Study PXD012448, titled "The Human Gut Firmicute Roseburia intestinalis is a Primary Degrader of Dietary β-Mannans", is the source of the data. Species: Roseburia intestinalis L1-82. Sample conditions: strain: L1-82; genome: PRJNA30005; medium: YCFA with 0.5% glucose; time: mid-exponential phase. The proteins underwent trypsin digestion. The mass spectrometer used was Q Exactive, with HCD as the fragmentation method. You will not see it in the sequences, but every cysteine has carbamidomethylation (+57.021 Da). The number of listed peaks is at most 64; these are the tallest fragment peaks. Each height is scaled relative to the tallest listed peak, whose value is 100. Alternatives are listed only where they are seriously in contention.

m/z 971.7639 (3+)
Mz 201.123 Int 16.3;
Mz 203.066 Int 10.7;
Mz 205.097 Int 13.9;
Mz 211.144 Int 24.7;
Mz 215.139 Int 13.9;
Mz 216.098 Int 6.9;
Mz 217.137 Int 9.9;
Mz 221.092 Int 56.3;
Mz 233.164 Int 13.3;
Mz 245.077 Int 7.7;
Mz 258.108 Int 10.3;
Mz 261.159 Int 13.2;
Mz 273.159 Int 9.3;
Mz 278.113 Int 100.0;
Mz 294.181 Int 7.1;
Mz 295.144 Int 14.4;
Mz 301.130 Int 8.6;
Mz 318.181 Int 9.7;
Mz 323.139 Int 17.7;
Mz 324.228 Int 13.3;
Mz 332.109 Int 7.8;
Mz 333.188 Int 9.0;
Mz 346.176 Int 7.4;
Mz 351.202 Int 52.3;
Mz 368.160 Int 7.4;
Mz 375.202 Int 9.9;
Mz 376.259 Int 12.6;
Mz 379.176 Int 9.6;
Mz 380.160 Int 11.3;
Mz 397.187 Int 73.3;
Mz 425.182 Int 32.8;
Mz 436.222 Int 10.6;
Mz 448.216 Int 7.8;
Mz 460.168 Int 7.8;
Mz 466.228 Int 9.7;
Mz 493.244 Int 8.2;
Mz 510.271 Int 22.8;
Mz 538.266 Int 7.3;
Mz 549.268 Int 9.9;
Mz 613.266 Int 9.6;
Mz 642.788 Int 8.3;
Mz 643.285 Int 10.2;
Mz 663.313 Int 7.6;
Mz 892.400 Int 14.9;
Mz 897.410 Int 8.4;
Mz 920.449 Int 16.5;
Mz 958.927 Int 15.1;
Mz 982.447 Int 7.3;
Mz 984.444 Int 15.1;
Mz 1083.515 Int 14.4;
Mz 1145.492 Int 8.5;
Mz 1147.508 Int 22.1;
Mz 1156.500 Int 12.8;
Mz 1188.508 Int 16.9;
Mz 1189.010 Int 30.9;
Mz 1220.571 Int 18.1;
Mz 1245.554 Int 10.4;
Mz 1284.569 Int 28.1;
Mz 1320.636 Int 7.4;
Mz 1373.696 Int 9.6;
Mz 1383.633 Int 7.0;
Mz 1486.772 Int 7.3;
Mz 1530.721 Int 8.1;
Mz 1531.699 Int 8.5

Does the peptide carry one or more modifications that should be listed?
Yes; deamidation on N11 and oxidation on M22.

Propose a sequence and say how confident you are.
GYGFISDEQGN[+0.9840]DVFVHYSGLNM[+15.9949]DGFK
Reliability: 0.90

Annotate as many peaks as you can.
IS internal = 201.123 | SD internal = 203.066 | GF internal = 205.097 | b2 = 221.092 | FI-28 internal = 233.164 | DE internal = 245.077 | EQ internal = 258.108 | FI internal = 261.159 | b3 = 278.113 | y2 = 294.181 | HY internal = 301.130 | GFI internal = 318.181 | SDE internal = 332.109 | y3 = 351.202 | YGF internal = 368.160 | a4 = 397.187 | b4 = 425.182 | y4-18 = 448.216 | SDEQ internal = 460.168 | y4 = 466.228 | a5 = 510.271 | b5 = 538.266 | y5-64 = 549.268 | y5 = 613.266 | y11^2 = 642.788 | y11^2+i = 643.285 | y6-64 = 663.313 | y8 = 897.410 | y9-64 = 920.449 | y17^2 = 958.927 | y9 = 984.444 | y10-64 = 1083.515 | y10 = 1147.508 | y21-64^2 = 1156.500 | y21^2 = 1188.508 | y21^2+i = 1189.010 | y11-64 = 1220.571 | y11 = 1284.569 | y12 = 1383.633

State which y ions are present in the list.
y2, y3, y4, y5, y8, y9, y10, y11, y12, y17 and y21.

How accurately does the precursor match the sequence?
theoretical_mz=971.7606; error=+3.4 ppm.